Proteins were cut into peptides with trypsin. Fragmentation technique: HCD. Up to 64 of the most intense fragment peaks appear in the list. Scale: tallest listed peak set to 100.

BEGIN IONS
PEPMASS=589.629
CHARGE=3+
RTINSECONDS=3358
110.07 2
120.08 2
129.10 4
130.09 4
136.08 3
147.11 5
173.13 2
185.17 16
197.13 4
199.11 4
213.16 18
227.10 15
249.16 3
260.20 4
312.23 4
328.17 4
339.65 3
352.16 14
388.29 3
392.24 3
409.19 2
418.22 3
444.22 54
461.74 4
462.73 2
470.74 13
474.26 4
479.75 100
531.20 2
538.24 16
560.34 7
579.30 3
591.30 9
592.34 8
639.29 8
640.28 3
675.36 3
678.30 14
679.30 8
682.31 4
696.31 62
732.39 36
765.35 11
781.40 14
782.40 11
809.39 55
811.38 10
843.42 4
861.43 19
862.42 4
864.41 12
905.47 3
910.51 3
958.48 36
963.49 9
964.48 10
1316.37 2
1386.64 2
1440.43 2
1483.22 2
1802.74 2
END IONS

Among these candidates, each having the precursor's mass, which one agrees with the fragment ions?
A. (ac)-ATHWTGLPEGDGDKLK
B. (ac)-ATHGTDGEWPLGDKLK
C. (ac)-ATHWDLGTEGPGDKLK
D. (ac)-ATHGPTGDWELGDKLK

A, i.e. (ac)-ATHWTGLPEGDGDKLK. b and y ions matched in the spectrum: 14 for A, 6 for B, 6 for C and 6 for D.

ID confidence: almost certain
Annotated peaks: 147.11 -> y1; 260.20 -> y2; 388.29 -> y3; 560.34 -> y5; 675.36 -> y6; 732.39 -> y7; 861.43 -> y8; 958.48 -> y9; 479.75 -> y9²⁺; 352.16 -> b3; 538.24 -> b4; 639.29 -> b5; 696.31 -> b6; 809.39 -> b7; 129.10 -> y1-H2O; 130.09 -> y1-NH3; 843.42 -> y8-H2O; 470.74 -> y9-H2O²⁺; 678.30 -> b6-H2O; 339.65 -> b6-H2O²⁺; 199.11 -> internal PE-CO; 227.10 -> internal PE; 110.07 -> imm. H